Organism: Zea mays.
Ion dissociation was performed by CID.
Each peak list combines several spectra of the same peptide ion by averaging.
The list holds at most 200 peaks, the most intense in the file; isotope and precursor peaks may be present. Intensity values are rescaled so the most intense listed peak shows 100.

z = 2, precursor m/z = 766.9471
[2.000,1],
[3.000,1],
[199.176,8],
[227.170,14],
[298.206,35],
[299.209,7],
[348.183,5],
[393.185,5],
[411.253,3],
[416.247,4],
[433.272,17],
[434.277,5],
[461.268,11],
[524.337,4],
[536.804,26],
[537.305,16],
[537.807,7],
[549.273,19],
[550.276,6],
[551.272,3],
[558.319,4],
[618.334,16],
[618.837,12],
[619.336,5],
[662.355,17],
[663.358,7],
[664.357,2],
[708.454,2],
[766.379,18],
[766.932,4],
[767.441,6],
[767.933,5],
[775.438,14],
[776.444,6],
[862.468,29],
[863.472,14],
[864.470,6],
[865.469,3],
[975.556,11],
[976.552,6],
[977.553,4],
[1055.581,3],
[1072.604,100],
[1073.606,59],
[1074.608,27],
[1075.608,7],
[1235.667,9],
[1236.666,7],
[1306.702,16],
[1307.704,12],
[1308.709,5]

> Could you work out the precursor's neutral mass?
It is 1531.880 Da, since (m/z − 1.00728) × 2 gives that value.

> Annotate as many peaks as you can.
m/z 393.19: y3
m/z 549.27: y5
m/z 662.36: y6
m/z 775.44: y7
m/z 862.47: y8
m/z 975.56: y9
m/z 1072.60: y10
m/z 536.80: y10^2
m/z 1235.67: y11
m/z 618.33: y11^2
m/z 1306.70: y12
m/z 227.17: b2
m/z 298.21: b3
m/z 461.27: b4
m/z 558.32: b5
m/z 1055.58: y10-NH3
m/z 199.18: a2
m/z 433.27: a4
m/z 766.93: precursor^2
m/z 348.18: internal-IAY
m/z 411.25: internal-PLSL
m/z 524.34: internal-PLSLI
m/z 299.21: b3+i
m/z 434.28: a4+i
m/z 537.31: y10^2+i
m/z 537.81: y10^2+2i
m/z 550.28: y5+i
m/z 551.27: y5+2i
m/z 618.84: y11^2+i
m/z 619.34: y11^2+2i
m/z 663.36: y6+i
m/z 664.36: y6+2i
m/z 767.44: precursor^2+i
m/z 767.93: precursor^2+2i
m/z 776.44: y7+i
m/z 863.47: y8+i
m/z 864.47: y8+2i
m/z 865.47: y8+3i
m/z 976.55: y9+i
m/z 977.55: y9+2i
m/z 1073.61: y10+i
m/z 1074.61: y10+2i
m/z 1075.61: y10+3i
m/z 1236.67: y11+i
m/z 1307.70: y12+i
m/z 1308.71: y12+2i

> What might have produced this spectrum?
1) IIAYPLSLIGVSMR: 99%

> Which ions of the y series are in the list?
y3, y5, y6, y7, y8, y9, y10, y11 and y12.

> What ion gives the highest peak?
Assignment for m/z 1072.604: y10, i.e. the last 10 residues (PLSLIGVSMR), charge 1+.